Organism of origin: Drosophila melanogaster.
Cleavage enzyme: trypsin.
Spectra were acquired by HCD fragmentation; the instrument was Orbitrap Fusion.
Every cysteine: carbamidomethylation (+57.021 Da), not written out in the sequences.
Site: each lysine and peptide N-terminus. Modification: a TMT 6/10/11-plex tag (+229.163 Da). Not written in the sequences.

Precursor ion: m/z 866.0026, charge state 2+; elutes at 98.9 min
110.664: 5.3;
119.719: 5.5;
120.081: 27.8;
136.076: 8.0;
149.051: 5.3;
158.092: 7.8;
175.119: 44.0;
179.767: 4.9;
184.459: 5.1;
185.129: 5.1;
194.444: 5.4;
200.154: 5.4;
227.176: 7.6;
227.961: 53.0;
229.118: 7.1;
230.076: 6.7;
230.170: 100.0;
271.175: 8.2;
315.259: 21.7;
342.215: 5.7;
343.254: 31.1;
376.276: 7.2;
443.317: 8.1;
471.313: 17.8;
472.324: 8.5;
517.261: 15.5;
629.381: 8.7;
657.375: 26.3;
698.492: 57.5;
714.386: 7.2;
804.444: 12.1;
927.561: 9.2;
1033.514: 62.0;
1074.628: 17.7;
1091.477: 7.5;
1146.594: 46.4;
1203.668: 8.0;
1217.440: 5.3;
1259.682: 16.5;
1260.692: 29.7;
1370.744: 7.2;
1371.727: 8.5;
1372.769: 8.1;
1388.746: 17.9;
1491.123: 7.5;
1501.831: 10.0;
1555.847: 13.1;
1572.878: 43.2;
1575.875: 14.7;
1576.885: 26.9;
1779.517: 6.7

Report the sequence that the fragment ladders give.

For the precursor at m/z 866.0026 in charge state 2+, the neutral mass is 1729.991 Da.

y fragments, read from the C-terminus, starting with one water and one proton (19.018):
y1 175.119: +156.101 = R
y ion 472.324: +297.205 = residues left unassigned
y ion 698.492: +226.168 = possibly L/I + L/I
y ion 927.561: +229.069 = a gap that could be D + N
y ion 1074.628: +147.067 = F
y ion 1203.668: +129.040 = E
y ion 1260.692: +57.024 = G
y ion 1388.746: +128.054 = Q
The whole peptide (MH+) lies 342.25 above the last y ion, matching L/I with the terminal +229.16

With a proton (1.007) as the starting point, the b ladder from the N-terminus reads:
b1 343.254: +342.247 = L/I with the terminal +229.16
b2 471.313: +128.059 = Q
b ion 657.375: +186.062 = a gap that could be W, or A + D, or E + G
b ion 804.444: +147.069 = F
b ion 1033.514: +229.070 = a gap that could be D + N
b ion 1146.594: +113.080 = L/I
b ion 1259.682: +113.088 = L/I
b ion 1372.769: +113.087 = L/I
Beyond the last b ion, up to the whole peptide (MH+, less water): 340.22 = residues left unassigned

Between the cleavages of b 1372.769 and y 175.119, by the precursor mass: 184.12 = a gap that could be A + L/I

Partial sequence: LQGEF[gap 229.070]LLL[gap 184.12]R. Leu and Ile weigh the same, so both are written L.

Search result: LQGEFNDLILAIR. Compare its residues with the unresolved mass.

ND weighs 229.070, for the gap of 229.070.
AI weighs 184.121, for the gap of 184.12.
Its calculated mass is 1729.993 Da, and the precursor gives 1729.991.

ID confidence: confident
Interpreted peaks:
Imm-F	120.081
y1-NH3	158.092
y1	175.119
internal LA	185.129
internal LI	227.176
internal DL	229.118
internal ND	230.076
whole tag	230.170
y2-NH3	271.175
a1	315.259
y3-NH3	342.215
b1	343.254
a2	443.317
b2	471.313
y4	472.324
a4	629.381
b4	657.375
y6	698.492
b5	804.444
y8	927.561
b7	1033.514
y9	1074.628
b8	1146.594
y10	1203.668
b9	1259.682
y11	1260.692
y12-H2O	1370.744
y12-NH3	1371.727
b10	1372.769
y12	1388.746